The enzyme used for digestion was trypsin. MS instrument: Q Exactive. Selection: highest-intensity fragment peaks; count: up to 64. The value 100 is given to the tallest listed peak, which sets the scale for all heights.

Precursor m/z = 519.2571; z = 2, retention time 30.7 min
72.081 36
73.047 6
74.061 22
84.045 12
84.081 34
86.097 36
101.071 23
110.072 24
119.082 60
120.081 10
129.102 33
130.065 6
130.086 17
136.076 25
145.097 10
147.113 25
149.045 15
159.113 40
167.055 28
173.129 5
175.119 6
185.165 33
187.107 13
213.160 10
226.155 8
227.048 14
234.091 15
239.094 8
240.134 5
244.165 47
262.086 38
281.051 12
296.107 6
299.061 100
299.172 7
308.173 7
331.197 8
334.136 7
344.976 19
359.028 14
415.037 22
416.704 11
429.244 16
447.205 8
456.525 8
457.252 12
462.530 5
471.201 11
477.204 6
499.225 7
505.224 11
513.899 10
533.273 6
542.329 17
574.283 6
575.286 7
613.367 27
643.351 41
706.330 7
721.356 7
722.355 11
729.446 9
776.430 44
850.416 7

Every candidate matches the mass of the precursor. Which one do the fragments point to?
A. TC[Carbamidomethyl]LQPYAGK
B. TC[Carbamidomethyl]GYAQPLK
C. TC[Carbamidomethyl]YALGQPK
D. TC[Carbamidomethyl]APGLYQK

C, TC[Carbamidomethyl]YALGQPK.

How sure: 0.99
What each peak is:
- a1, 74.061
- imm. Q-NH3, 84.045
- imm. K-NH3, 84.081
- imm. L/I, 86.097
- imm. Q, 101.071
- y1-H2O, 129.102
- y1-NH3, 130.086
- imm. Y, 136.076
- y1, 147.113
- y2-H2O, 226.155
- a2, 234.091
- y2, 244.165
- b2, 262.086
- internal LGQ, 299.172
- y4, 429.244
- y5, 542.329
- y6, 613.367
- y7, 776.430